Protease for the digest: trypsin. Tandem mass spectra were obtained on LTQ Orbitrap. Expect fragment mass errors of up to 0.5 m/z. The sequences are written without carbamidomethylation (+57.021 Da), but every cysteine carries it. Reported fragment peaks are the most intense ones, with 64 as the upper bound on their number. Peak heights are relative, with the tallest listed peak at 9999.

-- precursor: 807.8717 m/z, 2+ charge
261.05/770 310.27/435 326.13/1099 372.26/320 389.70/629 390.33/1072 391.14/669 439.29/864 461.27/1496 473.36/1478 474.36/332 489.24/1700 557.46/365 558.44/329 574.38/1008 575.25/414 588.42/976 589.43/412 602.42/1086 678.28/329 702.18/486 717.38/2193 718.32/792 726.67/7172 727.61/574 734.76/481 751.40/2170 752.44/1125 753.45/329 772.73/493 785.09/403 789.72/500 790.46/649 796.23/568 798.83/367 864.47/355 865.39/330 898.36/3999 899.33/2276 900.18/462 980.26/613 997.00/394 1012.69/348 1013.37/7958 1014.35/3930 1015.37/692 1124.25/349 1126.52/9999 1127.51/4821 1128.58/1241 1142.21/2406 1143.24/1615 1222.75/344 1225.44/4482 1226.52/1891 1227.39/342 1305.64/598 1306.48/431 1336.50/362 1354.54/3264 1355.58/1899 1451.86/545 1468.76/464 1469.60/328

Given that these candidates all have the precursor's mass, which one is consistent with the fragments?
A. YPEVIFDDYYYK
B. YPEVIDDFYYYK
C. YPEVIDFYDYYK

It's C: YPEVIDFYDYYK.

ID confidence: 99%
Ions assigned: 261.05 b2, 310.27 y2, 372.26 b3-H2O, 390.33 b3, 461.27 a4, 473.36 y3, 474.36 y3 isotope, 489.24 b4, 574.38 a5, 588.42 y4, 589.43 y4 isotope, 602.42 b5, 717.38 b6, 718.32 b6 isotope, 726.67 y11++, 751.40 y5, 752.44 y5 isotope, 798.83 prec-H2O++, 864.47 b7, 898.36 y6, 899.33 y6 isotope, 1013.37 y7, 1014.35 y7 isotope, 1126.52 y8, 1127.51 y8 isotope, 1225.44 y9, 1226.52 y9 isotope, 1305.64 b10, 1306.48 b10 isotope, 1336.50 y10-H2O, 1354.54 y10, 1355.58 y10 isotope, 1451.86 y11, 1468.76 b11, 1469.60 b11 isotope